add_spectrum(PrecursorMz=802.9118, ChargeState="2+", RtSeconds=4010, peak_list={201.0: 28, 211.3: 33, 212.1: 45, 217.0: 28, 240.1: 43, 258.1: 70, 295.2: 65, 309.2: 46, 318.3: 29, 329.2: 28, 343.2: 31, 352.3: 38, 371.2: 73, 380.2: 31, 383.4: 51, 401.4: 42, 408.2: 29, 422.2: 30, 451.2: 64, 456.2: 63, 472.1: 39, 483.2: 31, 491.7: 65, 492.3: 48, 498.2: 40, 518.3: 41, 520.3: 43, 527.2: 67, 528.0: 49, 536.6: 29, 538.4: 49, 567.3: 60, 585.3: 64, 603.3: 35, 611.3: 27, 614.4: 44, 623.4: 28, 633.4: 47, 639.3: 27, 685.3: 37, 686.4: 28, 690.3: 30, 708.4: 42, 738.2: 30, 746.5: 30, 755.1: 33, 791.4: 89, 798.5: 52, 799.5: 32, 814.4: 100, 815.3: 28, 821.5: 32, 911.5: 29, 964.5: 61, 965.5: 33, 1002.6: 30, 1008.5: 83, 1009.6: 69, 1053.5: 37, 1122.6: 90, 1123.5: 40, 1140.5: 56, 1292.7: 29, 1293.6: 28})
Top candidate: IASETTPNPAASIGLY (0.99)
Chemical formula: C71H113N17O25; Intensity explained: 24%; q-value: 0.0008; Cleavage: one end was not made by the enzyme; Order not fixed by the main ion series: I1-E4, P7-N8, L15-Y16
Fragment matches: y2 = 295.2; y3 = 352.3; b4 = 401.4; b6-H2O = 585.3; b6 = 603.3; y6 = 623.4; y8 = 791.4; b8 = 814.4; b8 13C = 815.3; b9 = 911.5; y10 = 1002.6; b11 = 1053.5; b12 = 1140.5; b14-H2O = 1292.7

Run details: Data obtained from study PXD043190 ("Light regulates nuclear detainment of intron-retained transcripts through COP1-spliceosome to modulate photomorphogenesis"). Species: Arabidopsis thaliana. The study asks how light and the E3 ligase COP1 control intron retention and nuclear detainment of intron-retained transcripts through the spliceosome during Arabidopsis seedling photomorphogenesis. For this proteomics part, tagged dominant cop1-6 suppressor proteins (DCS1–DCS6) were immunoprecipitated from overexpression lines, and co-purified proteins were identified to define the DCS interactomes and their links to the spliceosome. Conditions of this sample: genotype: DCS5 overexpression (YFP tag); treatment: immunoprecipitation bait DCS5 (YFP tag). The digestion used trypsin. Instrument: Orbitrap Fusion (fragmentation by HCD). Low-resolution MS/MS; allow 0.5 m/z on fragment masses.